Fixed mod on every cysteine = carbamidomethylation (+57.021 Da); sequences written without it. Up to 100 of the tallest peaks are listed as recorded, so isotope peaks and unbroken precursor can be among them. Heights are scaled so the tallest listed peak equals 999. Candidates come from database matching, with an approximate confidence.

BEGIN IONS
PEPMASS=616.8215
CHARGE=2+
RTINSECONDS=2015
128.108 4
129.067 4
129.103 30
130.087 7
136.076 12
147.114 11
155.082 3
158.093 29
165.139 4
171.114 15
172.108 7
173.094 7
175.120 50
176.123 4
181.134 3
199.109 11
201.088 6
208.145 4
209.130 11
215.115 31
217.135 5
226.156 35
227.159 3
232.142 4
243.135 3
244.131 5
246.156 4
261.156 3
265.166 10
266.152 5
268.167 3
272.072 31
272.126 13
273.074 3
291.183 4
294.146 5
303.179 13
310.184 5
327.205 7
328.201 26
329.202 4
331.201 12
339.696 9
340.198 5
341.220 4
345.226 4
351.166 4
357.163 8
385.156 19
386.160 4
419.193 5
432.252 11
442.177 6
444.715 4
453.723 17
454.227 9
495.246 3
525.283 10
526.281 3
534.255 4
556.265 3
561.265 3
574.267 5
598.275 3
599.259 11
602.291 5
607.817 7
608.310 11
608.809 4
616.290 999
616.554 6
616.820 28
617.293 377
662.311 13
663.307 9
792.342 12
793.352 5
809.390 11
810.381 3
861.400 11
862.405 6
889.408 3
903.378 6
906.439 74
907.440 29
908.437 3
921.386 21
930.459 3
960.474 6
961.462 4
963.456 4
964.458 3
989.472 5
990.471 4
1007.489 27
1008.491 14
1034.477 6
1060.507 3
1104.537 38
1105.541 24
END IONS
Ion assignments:
- 158.093: y1-NH3
- 171.114: int(PT-CO)
- 175.120: y1
- 176.123: y1 13C
- 199.109: int(PT)
- 208.145: b2-H2O
- 209.130: b2-NH3
- 226.156: b2
- 227.159: b2 13C
- 303.179: y2
- 327.205: b3
- 444.715: y7-H2O++
- 453.723: y7++
- 454.227: y7++ 13C
- 495.246: y8-H2O++
- 561.265: y4
- 607.817: parent-H2O++
- 608.310: parent-NH3++
- 608.809: parent-NH3++ 13C
- 616.820: parent++
- 662.311: y5
- 809.390: y6
- 889.408: y7-NH3
- 906.439: y7
- 907.440: y7 13C
- 908.437: y7 13C2
- 930.459: b8
- 989.472: y8-H2O
- 990.471: y8-H2O 13C
- 1007.489: y8
- 1008.491: y8 13C
- 1104.537: y9
- 1105.541: y9 13C
Best hit: KPTPFTEEQR (high)
Modified residues: none | Chemical formula: C54H85N15O18 | Matched intensity: 22% | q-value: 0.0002 | Source protein: Dolichyl-diphosphooligosaccharide--protein glycosyltransferase subunit 2 (A0A8R2AKK8) | Position in protein: 218-227 | Observed mass: 1231.628 Da

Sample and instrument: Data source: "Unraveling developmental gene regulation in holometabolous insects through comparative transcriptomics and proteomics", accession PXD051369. Biological source: Bombyx mori. The sample: material: whole animal; time: egg, freshly laid (white); stage: egg. Digestion of the proteins employed trypsin. Spectra were acquired by HCD fragmentation; the instrument was Orbitrap Exploris 480.